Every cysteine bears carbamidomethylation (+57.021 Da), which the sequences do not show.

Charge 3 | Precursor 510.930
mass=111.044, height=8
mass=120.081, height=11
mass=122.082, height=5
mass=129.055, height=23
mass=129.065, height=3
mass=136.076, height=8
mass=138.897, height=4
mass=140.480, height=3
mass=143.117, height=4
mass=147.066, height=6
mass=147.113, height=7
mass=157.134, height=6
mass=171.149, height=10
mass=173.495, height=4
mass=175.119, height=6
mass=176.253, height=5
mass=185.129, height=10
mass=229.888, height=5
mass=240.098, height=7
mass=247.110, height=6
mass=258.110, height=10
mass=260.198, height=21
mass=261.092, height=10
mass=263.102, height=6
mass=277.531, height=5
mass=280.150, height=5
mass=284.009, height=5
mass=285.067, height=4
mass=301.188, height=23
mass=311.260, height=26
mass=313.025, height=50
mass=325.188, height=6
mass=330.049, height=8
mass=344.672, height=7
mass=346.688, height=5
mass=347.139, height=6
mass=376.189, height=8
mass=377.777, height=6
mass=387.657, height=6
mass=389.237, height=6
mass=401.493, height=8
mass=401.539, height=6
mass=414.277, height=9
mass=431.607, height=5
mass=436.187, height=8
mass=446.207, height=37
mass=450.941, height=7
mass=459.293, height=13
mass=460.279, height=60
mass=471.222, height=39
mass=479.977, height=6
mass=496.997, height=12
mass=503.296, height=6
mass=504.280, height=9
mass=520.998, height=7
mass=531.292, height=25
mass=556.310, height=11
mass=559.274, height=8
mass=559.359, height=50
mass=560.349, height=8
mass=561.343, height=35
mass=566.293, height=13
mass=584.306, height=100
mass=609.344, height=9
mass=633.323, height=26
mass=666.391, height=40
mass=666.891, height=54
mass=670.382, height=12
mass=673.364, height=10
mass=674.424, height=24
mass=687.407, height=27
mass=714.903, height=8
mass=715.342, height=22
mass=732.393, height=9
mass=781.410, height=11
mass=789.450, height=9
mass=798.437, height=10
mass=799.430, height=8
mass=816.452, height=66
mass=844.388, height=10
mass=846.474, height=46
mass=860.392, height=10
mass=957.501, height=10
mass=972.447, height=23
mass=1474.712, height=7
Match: SPSAQLMEQVAQ[Deamidated]LK (90%)
Chemical formula: C65H111N17O23S; Calculated mass: 1529.7759 Da; Matched intensity: 34%; Protein match: Dynactin subunit 1 (DCTN1, Q14203); Taxon: Homo sapiens; Residues the ladder does not order: S1-Q5
Ion assignments:
584.31  b6
816.45  y7
460.28  y4
471.22  b5
687.41  y6
972.45  b9
715.34  b7
260.20  y2
566.29  b6-H2O
670.38  y6-NH3
556.31  a6
844.39  b8
798.44  y7-H2O
799.43  y7-NH3
147.11  y1
389.24  y3

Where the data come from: The biological material was derived from Homo sapiens. Digested with trypsin. The method of fragmentation was HCD.